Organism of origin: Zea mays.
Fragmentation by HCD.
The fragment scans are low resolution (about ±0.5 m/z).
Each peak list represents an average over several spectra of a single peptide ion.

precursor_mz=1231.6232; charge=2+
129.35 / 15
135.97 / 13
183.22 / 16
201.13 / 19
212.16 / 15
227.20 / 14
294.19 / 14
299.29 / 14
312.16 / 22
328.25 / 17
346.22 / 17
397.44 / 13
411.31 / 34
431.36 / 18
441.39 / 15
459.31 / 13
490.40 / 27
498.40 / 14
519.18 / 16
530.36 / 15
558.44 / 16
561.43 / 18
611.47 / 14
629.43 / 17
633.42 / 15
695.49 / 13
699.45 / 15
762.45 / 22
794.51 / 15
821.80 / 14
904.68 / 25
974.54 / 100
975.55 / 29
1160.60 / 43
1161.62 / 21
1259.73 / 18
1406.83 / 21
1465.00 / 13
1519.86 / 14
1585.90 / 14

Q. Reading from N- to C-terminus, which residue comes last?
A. Lysine, K.

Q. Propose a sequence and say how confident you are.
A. FPTLVSQGLLFVWPDENGWEK [confident]

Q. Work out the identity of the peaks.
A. 974.54 [y(8)], 1160.60 [y(9)], 975.55 [y(8) 13C], 762.45 [y(6)], 1406.83 [y(11)], 1161.62 [y(9) 13C], 1259.73 [y(10)], 431.36 [a(4)], 346.22 [b(3)], 328.25 [b(3)-H2O], 558.44 [b(5)], 441.39 [b(4)-H2O], 530.36 [a(5)], 633.42 [y(5)], 1519.86 [y(12)], 227.20 [b(2)-H2O], 1585.90 [b(14)], 459.31 [b(4)]

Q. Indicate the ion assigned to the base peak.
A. m/z 974.54 represents y(8), namely the last 8 residues (PDENGWEK), charge 1+.

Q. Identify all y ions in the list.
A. y5, y6, y8, y9, y10, y11 and y12.

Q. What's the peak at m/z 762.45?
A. The annotation at m/z 762.45 is y(6), which stands for the last 6 residues (ENGWEK), charge 1+.